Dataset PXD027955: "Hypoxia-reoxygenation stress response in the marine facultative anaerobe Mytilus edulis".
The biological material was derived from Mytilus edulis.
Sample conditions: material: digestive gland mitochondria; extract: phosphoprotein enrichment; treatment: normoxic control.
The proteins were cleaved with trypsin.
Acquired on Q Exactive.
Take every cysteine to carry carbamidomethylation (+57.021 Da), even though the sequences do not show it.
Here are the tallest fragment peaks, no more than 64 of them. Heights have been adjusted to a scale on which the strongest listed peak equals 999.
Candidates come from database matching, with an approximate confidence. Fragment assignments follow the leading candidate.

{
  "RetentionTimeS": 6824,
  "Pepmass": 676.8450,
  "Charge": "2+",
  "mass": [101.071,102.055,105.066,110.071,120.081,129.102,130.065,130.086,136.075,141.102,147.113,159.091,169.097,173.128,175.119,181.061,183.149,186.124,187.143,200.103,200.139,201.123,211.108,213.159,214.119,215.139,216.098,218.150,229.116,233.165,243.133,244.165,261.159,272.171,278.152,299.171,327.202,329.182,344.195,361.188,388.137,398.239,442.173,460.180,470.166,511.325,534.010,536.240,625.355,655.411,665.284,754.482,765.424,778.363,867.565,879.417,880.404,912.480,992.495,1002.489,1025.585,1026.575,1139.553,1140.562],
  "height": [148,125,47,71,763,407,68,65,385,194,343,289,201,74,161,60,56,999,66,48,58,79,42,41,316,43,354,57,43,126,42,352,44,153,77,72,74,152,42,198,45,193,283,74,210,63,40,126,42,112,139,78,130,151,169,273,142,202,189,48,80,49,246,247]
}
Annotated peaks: 147.113 -> y1 +K; 278.152 -> y2 +M; 536.240 -> y4 +EE; 665.284 -> y5 +E; 778.363 -> y6 +L; 879.417 -> y7 +T; 992.495 -> y8 +L; 1139.553 -> y9 +F; 214.119 -> b2 +NV; 361.188 -> b3 +F; 129.102 -> y1-H2O; 130.086 -> y1-NH3; 186.124 -> a2; 388.137 -> int(EEE); 102.055 -> immonium E; 120.081 -> immonium F; 1140.562 -> y9 iso1
Top candidate: NVFLTLEEEMK (secure, 99%)
Backbone bonds with an ion: 8 of 10 | Source protein: ABCG8 (MEDL_32609, A0A8S3SLC7) | Protein positions: 763-773 | Species: Mytilus edulis | Observed mass: 1351.675 Da | Stretches of unproven order: N1-V2